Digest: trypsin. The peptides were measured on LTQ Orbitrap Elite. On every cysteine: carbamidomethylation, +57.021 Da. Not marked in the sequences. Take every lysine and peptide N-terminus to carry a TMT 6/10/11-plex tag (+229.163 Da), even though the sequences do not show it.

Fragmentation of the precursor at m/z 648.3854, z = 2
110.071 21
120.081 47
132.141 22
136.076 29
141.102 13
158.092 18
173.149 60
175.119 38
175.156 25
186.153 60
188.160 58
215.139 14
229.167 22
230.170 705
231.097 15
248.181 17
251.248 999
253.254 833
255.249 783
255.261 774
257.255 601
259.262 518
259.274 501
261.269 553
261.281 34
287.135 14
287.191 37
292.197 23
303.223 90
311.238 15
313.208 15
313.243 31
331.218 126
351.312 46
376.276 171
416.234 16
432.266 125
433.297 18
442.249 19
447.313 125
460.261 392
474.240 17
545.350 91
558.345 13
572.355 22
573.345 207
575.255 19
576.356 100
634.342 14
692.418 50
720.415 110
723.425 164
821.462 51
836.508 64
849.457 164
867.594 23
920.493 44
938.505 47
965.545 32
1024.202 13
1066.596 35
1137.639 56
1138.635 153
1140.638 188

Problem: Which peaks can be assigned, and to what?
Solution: imm. F (120.081) | intact tag (230.170) | a1 (303.223) | b1 (331.218) | y1 (376.276) | a2 (432.266) | b2-H2O (442.249) | y2 (447.313) | b2 (460.261) | a3 (545.350) | y3-H2O (558.345) | b3 (573.345) | y3 (576.356) | a4 (692.418) | b4 (720.415) | y4 (723.425) | a5 (821.462) | y5 (836.508) | b5 (849.457) | b6 (920.493) | y6 (965.545)

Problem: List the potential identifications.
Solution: TEIFEAK
Conf.: 0.99

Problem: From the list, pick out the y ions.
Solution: y1, y2, y3, y4, y5 and y6.

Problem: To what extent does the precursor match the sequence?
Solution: Taking 648.3842 as the calculated m/z, the error equals +1.9 ppm.